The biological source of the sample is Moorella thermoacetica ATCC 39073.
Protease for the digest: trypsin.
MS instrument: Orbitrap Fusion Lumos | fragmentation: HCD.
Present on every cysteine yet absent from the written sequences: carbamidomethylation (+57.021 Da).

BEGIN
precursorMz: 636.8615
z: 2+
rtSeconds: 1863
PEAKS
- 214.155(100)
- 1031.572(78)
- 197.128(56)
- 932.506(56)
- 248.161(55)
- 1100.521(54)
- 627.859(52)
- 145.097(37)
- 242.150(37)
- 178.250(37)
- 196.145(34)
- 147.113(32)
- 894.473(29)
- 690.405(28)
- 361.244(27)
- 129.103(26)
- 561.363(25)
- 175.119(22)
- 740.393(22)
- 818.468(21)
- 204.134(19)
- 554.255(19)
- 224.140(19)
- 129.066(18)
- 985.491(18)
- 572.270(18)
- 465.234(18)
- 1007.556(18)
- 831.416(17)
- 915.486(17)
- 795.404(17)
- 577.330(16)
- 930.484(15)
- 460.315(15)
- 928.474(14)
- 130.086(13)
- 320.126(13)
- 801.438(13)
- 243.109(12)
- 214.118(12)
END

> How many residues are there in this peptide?
11 residues long.

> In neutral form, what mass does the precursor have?
(m/z − 1.00728) × 2 = 1271.708 Da.

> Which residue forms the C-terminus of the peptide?
Lysine, written K.

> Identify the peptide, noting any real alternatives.
#1 QIVNQETVITK | 99%

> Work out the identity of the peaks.
129.103,y1-H2O
130.086,y1-NH3
147.113,y1
214.118,internal VN
214.155,a2
224.140,b2-H2O
242.150,b2
243.109,internal NQ
248.161,y2
361.244,y3
460.315,y4
561.363,y5
627.859,p-H2O++
690.405,y6
795.404,b7-H2O
801.438,y7-NH3
818.468,y7
894.473,b8-H2O
915.486,y8-NH3
932.506,y8
1007.556,b9-H2O
1031.572,y9
Probable co-eluting peptide: TADGSTYTLTSR/2 at m/z 636.81, with y1 175.119, y5 577.330, y6 740.393, y8 928.474, y9 985.491, y10 1100.521